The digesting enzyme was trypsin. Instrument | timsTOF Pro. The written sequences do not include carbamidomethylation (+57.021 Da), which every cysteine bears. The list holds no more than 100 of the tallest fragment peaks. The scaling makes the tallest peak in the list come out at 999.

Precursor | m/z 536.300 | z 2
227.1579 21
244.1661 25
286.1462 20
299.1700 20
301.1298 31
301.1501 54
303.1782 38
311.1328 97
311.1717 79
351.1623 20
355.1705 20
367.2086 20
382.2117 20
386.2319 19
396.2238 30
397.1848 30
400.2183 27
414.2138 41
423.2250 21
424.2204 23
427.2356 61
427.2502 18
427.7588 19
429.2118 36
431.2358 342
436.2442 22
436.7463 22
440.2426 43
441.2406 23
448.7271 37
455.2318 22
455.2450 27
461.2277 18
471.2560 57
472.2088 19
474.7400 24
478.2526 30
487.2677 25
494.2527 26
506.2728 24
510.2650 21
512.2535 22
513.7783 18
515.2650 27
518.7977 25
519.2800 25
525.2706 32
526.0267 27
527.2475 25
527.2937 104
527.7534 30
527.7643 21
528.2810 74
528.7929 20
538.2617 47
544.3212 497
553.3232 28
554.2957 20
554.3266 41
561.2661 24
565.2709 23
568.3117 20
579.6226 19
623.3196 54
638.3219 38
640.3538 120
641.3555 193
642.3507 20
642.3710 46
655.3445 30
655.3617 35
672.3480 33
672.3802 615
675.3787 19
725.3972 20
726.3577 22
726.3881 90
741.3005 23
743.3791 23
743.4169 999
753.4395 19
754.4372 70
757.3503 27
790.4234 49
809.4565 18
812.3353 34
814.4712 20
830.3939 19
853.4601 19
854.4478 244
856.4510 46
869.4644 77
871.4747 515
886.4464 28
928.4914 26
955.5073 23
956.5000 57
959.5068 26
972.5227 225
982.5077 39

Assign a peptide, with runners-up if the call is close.
VTQAQIQQR
ID confidence: very high

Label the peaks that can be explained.
y2 = 303.1782, y3 = 431.2358, y4 = 544.3212, y5 = 672.3802, y6 = 743.4169, y7 = 871.4747, y7²⁺ = 436.2442, y8 = 972.5227, b4 = 400.2183, b5 = 528.2810, y3-NH3 = 414.2138, y6-NH3 = 726.3881, y7-NH3 = 854.4478, y8-NH3²⁺ = 478.2526, b3-H2O = 311.1717, b4-H2O = 382.2117, b5-H2O = 510.2650, precursor-H2O²⁺ = 527.2937, internal TQA = 301.1501, internal TQAQ = 429.2118, y7²⁺ M+1 = 436.7463

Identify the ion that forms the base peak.
m/z 743.4169 represents y6, namely the last 6 residues (AQIQQR), charge 1+.

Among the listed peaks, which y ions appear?
y2, y3, y4, y5, y6, y7 and y8.

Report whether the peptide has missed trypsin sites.
No site was missed.